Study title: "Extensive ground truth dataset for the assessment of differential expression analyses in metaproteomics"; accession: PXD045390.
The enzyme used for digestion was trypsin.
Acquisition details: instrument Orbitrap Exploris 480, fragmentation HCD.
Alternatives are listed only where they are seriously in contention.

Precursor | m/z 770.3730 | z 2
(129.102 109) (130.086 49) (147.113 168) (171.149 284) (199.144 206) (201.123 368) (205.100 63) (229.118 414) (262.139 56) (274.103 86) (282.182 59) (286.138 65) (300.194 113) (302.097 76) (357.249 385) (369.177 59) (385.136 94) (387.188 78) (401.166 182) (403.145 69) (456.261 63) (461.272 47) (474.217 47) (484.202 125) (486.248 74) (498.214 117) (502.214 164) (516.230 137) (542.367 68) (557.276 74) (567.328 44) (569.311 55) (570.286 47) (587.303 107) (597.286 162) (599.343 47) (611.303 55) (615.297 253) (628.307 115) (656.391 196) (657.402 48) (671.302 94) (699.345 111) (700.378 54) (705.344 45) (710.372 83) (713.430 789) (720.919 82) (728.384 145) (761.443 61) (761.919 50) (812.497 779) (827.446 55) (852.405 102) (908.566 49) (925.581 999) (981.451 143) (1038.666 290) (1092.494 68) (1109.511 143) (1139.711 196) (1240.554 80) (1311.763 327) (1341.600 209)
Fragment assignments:
147.113  y(1) +K
262.139  y(2) +D
461.272  y(4) +AK
705.344  y(6) +ED
852.405  y(7) +F
981.451  y(8) +E
1109.511  y(9) +Q
1240.554  y(10) +M
1341.600  y(11) +T
671.302  y(11)++
199.144  b(2) +VV
300.194  b(3) +T
129.102  y(1)-H2O
130.086  y(1)-NH3
1092.494  y(9)-NH3
282.182  b(3)-H2O
171.149  a(2)
Leading candidate: VVTMQEFEDAKDK
Probability: 99%
Close rivals: none
Elemental formula: C66H106N16O24S
Error: +1.8 ppm
Matched intensity: 20%
Bond coverage: 9 of 12
Stretches of unproven order: E8-D9, A10-K11
Probably mixed in: VEGDTIIVGNGKPIK (2+, m/z 770.44): b(2) 229.118, b(3) 286.138, y(3) 357.249, b(4) 401.166, b(5) 502.214, y(5) 542.367, b(6) 615.297, y(7) 713.430, b(7) 728.384, y(8) 812.497, b(8) 827.446, y(9) 925.581, y(10) 1038.666, y(11) 1139.711, y(13) 1311.763